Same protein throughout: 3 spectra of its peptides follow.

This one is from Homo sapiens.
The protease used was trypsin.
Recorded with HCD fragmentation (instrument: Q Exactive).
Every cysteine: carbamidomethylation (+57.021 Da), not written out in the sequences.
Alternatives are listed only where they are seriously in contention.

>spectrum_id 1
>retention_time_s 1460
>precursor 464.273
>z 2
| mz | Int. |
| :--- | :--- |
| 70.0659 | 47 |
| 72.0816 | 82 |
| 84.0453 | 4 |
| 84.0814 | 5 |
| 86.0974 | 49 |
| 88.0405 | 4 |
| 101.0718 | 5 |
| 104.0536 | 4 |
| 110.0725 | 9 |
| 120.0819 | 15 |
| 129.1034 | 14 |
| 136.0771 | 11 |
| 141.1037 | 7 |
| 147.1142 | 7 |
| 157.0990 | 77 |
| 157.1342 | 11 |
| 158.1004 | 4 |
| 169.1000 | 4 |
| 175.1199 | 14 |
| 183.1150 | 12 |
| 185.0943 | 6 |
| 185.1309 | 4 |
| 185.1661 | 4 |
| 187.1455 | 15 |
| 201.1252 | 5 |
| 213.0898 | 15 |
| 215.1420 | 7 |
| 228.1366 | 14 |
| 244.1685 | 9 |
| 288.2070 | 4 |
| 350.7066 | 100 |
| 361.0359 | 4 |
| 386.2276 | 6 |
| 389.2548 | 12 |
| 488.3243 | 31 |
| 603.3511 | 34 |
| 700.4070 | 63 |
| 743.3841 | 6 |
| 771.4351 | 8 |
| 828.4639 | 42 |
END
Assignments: {"immonium P": 70.0659, "immonium V": 72.0816, "immonium L/I": 86.0974, "immonium D": 88.0405, "a2": 129.1034, "AP-CO internal": 141.1037, "b2": 157.0990, "b2 M+1": 158.1004, "AP internal": 169.1000, "y1": 175.1199, "VT-H2O internal": 183.1150, "PD-CO internal": 185.0943, "TL-CO internal": 187.1455, "VT internal": 201.1252, "PD internal": 213.0898, "TL internal": 215.1420, "b3": 228.1366, "y2": 288.2070, "y6^2+": 350.7066, "y7^2+": 386.2276, "y3": 389.2548, "y4": 488.3243, "y5": 603.3511, "y6": 700.4070, "y7": 771.4351, "y8": 828.4639}
Ranked matches:
  VGAPDVTLR: 0.99

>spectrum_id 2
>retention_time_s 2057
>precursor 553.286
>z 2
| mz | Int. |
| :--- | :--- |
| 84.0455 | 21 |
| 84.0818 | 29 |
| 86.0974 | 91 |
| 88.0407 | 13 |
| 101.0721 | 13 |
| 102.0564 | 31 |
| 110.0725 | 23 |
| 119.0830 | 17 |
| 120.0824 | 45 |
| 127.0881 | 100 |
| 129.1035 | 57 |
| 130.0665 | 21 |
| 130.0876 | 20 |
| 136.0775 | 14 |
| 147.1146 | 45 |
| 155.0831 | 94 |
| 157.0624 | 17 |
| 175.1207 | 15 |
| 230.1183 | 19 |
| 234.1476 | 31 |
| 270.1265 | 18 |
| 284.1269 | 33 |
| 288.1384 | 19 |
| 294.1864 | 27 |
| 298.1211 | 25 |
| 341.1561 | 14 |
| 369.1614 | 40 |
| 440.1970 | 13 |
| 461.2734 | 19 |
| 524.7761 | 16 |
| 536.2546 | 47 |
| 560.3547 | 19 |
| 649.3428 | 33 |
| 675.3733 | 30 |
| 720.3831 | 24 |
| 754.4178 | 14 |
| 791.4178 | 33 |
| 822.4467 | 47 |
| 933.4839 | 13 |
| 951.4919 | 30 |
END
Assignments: {"immonium E-H2O": 84.0455, "immonium K-NH3": 84.0818, "immonium L/I": 86.0974, "immonium D": 88.0407, "immonium E": 102.0564, "immonium F": 120.0824, "a2": 127.0881, "y1-H2O": 129.1035, "y1-NH3": 130.0876, "y1": 147.1146, "b2": 155.0831, "y2": 234.1476, "b3": 284.1269, "y4": 461.2734, "y9^2+": 524.7761, "y6": 675.3733, "y7": 822.4467, "y8-H2O": 933.4839, "y8": 951.4919}
Ranked matches:
  GPEFDVNLSK: 0.99

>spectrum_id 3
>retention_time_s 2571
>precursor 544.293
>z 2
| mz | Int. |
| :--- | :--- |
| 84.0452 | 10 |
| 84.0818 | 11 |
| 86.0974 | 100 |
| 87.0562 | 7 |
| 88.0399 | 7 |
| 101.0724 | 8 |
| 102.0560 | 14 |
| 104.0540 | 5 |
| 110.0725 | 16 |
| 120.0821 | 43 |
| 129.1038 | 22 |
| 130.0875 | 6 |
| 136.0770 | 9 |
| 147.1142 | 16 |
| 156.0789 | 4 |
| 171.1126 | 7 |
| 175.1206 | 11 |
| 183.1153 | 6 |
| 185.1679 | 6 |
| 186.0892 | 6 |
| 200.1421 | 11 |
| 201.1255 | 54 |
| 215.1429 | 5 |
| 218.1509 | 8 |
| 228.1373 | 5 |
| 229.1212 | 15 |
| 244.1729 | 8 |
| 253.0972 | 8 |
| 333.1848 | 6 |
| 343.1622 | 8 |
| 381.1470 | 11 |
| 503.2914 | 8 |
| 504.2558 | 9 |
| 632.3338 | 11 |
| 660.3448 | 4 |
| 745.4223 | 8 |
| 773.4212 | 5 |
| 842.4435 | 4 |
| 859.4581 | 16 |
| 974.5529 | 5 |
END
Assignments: {"immonium E-H2O": 84.0452, "immonium K-NH3": 84.0818, "immonium L/I": 86.0974, "immonium N": 87.0562, "a1": 88.0399, "immonium E": 102.0560, "y1-H2O": 129.1038, "y1-NH3": 130.0875, "y1": 147.1142, "y2-H2O": 200.1421, "a2": 201.1255, "y2": 218.1509, "IN internal": 228.1373, "b2": 229.1212, "y3": 333.1848, "b3": 343.1622, "y5": 503.2914, "y6": 632.3338, "y7": 745.4223, "y8-NH3": 842.4435, "y8": 859.4581}
Ranked matches:
  DINIEGLDAK: 0.99

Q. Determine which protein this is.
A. Neuroblast differentiation-associated protein AHNAK (AHNAK, Q09666).